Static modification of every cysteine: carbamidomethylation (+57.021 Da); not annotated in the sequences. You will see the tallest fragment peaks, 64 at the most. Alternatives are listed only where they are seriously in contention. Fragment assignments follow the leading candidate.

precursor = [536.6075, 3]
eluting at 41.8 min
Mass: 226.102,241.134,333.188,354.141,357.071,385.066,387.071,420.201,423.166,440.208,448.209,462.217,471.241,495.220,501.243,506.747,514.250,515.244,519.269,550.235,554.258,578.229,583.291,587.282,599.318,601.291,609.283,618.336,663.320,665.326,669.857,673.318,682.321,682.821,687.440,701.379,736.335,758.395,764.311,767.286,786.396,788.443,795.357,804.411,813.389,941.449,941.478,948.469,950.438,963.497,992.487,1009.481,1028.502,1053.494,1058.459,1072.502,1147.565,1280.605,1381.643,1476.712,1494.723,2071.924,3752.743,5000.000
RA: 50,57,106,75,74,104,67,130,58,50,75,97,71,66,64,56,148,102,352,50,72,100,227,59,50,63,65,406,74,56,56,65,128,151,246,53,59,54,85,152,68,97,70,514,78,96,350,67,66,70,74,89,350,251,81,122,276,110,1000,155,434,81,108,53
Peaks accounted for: y3 at 333.188; internal TDH at 354.141; y7^2 at 471.241; y4 at 519.269; y9^2 at 583.291; y5 at 618.336; y11-H2O^2 at 682.321; y11-NH3^2 at 682.821; b7-H2O at 786.396; b7 at 804.411; y7 at 941.478; y8 at 1028.502; y9-H2O at 1147.565; y10 at 1280.605; y11 at 1381.643; y12-H2O at 1476.712; y12 at 1494.723
Suggested sequence: ILTDHSHWVWSAR, near certain, 99%
PTMs: none | Formula: C74H106N22O19 | Mass error: +0.1 ppm | Bond coverage: 10 of 12 | Observed mass: 1606.801 Da | Order not shown by the fragments: S11-R13

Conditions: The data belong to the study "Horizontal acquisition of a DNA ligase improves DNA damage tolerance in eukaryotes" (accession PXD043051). Sample source (organism): Adineta vaga. The proteins were cleaved with trypsin. Spectra from timsTOF Pro.